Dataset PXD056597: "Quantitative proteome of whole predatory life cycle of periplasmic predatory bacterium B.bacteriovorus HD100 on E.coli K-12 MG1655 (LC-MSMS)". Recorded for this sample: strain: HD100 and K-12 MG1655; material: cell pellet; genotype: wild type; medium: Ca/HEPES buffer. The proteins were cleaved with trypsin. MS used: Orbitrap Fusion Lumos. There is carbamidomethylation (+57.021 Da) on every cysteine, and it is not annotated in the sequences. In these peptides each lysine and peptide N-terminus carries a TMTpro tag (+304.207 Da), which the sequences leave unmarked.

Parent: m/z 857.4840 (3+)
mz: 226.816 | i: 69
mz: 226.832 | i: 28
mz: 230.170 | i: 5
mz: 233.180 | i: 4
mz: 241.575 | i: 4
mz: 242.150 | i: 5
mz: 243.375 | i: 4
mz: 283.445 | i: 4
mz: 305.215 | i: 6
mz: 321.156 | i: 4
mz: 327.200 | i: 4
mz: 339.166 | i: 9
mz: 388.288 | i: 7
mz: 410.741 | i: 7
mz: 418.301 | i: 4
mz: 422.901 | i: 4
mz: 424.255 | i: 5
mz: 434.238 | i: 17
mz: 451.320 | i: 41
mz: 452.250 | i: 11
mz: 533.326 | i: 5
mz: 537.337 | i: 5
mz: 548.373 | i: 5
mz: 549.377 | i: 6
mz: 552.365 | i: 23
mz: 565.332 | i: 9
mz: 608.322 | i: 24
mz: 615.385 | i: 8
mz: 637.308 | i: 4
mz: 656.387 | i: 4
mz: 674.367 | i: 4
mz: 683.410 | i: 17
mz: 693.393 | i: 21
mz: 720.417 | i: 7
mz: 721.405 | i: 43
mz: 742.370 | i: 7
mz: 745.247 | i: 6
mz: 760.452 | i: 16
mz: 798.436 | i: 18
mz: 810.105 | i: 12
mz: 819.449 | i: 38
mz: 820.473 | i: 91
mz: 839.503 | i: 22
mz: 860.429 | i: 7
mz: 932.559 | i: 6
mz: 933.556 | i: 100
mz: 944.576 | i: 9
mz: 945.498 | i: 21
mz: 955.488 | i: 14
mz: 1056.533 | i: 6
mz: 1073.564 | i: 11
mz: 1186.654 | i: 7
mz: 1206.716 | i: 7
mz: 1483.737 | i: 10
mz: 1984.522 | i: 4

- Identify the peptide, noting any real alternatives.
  {"SSEIVIPPGSLLQFDMTK": 0.99}

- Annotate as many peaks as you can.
  y1 = 451.320, y2 = 552.365, y3 = 683.410, y4 = 798.436, y5 = 945.498, y6 = 1073.564, y7 = 1186.654, y12++ = 819.449, b3 = 608.322, b4 = 721.405, b5 = 820.473, b6 = 933.556, y6-NH3 = 1056.533, internal-LQ = 242.150, internal-PPGS = 339.166, internal-PPGSL = 452.250, internal-PPGSLL = 565.332, tag ion = 305.215

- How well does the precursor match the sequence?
  theoretical_mz=857.4847; error=-0.8 ppm.

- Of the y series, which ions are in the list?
  y1, y2, y3, y4, y5, y6, y7 and y12.

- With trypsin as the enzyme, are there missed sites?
  No missed sites.

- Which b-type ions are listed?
  b3, b4, b5 and b6.